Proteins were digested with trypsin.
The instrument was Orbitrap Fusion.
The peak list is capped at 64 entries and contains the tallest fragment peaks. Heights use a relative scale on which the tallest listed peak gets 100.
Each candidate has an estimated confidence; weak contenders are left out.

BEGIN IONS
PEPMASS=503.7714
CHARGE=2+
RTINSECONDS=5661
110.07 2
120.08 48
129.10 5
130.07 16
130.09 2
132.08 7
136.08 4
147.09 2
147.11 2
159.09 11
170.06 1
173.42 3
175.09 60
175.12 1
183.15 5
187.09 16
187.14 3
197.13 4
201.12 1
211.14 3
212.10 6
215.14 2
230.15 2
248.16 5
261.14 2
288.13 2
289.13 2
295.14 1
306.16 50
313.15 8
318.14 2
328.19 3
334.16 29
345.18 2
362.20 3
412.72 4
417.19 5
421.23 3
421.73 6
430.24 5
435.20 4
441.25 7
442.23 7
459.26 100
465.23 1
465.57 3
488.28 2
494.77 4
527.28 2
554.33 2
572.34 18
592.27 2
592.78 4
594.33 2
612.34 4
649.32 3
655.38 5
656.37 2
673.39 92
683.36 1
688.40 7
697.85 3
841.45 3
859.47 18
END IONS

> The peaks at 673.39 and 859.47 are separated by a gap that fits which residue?
With a residue mass of 186.08, tryptophan (W) matches the gap of 186.08.

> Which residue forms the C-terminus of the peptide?
Lysine (K)

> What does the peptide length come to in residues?
8 residues in total.

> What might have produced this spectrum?
- FWTLPNTK 99%

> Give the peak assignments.
immonium F 120.08 | y1-H2O 129.10 | y1-NH3 130.09 | y1 147.11 | immonium W 159.09 | int. LP-CO 183.15 | int. TL-CO 187.14 | int. TL-H2O 197.13 | int. LP 211.14 | int. PN 212.10 | int. TL 215.14 | y2-H2O 230.15 | y2 248.16 | int. WT 288.13 | int. PNT-H2O 295.14 | a2 306.16 | int. PNT 313.15 | y6-H2O²⁺ 328.19 | b2 334.16 | y3-NH3 345.18 | y3 362.20 | b3-H2O 417.19 | y7-H2O²⁺ 421.23 | y7-NH3²⁺ 421.73 | y7²⁺ 430.24 | b3 435.20 | y4-H2O 441.25 | y4-NH3 442.23 | y4 459.26 | precursor-H2O²⁺ 494.77 | y5-H2O 554.33 | y5 572.34 | y6-H2O 655.38 | y6 673.39 | y7-H2O 841.45 | y7 859.47

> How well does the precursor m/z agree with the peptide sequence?
The theoretical value, m/z 503.7715, yields a relative error of -0.1 ppm.

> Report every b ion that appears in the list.
b2 and b3.